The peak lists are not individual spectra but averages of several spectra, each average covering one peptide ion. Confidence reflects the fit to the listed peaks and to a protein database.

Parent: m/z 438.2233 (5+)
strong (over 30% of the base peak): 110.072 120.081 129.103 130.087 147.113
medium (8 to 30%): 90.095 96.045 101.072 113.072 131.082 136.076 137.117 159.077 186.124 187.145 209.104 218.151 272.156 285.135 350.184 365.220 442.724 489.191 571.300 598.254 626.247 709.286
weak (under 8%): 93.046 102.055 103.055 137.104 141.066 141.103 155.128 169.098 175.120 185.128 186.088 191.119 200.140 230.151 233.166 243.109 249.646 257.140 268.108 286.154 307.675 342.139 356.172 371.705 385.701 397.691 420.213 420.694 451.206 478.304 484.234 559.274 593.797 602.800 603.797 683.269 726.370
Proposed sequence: GTKFHAGANVGCGRDHTLFAK
Est. probability: 0.99
Modifications: none | Formula: C95H147N31O27S | Theoretical neutral mass: 2186.0803 Da | Explained intensity: 64% | Bond coverage: 10 of 20 | Source protein: Large ribosomal subunit protein bL27 (rpmA, P0A7L8) | Position in protein: 42-62 | Species: Escherichia coli | Stretches of unproven order: G1-T2, K3-H5, A6-G7, G11-T17
Fragment matches: 110.072 = imm. H | 120.081 = imm. F | 129.103 = y1-18 | 130.087 = y1-17 | 131.082 = a2 | 141.066 = b2-18 | 147.113 = y1 | 159.077 = b2 | 186.088 = AN internal | 200.140 = y2-18 | 209.104 = HA internal | 218.151 = y2 | 230.151 = TK internal | 243.109 = GAN internal | 257.140 = FH-28 internal | 285.135 = FH internal | 286.154 = b5^2+ | 350.184 = b7^2+ | 356.172 = FHA internal | 365.220 = y3 | 385.701 = b8^2+ | 442.724 = b9^2+ | 478.304 = y4 | 571.300 = b5 | 593.797 = y11-18^2+ | 602.800 = y11^2+

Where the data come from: Source species: Escherichia coli. Precursor fragmentation: HCD.